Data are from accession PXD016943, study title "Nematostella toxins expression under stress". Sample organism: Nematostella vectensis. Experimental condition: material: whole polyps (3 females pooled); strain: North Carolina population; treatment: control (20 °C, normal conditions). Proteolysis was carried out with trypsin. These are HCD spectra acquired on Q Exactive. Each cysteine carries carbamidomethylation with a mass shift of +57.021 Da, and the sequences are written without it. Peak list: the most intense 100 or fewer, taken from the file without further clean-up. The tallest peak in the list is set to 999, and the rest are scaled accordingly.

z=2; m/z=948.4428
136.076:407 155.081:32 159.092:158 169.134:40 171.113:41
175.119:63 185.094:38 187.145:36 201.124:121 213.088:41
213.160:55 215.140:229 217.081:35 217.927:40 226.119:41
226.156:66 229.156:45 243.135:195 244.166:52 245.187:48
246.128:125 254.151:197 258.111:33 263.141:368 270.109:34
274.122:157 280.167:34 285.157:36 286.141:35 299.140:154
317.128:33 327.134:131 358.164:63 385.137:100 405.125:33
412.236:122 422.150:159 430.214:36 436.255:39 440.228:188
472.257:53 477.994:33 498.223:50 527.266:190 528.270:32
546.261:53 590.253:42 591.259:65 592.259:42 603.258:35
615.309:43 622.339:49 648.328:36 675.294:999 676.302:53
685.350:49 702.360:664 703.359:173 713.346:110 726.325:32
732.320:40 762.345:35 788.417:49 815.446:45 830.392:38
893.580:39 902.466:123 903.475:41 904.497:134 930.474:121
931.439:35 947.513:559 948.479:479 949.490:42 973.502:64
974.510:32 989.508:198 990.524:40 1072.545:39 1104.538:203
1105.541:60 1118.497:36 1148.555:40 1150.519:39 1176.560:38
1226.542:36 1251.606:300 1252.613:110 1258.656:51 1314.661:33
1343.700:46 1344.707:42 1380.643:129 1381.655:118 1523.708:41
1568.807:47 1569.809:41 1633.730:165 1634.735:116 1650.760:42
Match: LEDGTEFDSSIPRGEPF
Match probability: 0.99
Lower-ranked matches: nothing close
Modifications: none; Error: +6.6 ppm; Explained intensity: 34%; Cleavages seen: 10 of 16; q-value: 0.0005; Protein's organism: Nematostella vectensis; Observed mass: 1894.871 Da; Cleavage: one end was not made by the enzyme; Order not fixed by the main ion series: L1-E2, G4-T5, P12-E15, P16-F17
Fragment matches: y2 = 263.141 | y6 = 702.360 | y7 = 815.446 | y8 = 902.466 | y9 = 989.508 | y10 = 1104.538 | y11 = 1251.606 | y12 = 1380.643 | b2 = 243.135 | b3 = 358.164 | b15 = 1633.730 | b5-H2O = 498.223 | a2 = 215.140 | int. PRGE = 440.228 | y6 13C = 703.359 | y8 13C = 903.475 | y10 13C = 1105.541 | y11 13C = 1252.613 | y12 13C = 1381.655 | b15 13C = 1634.735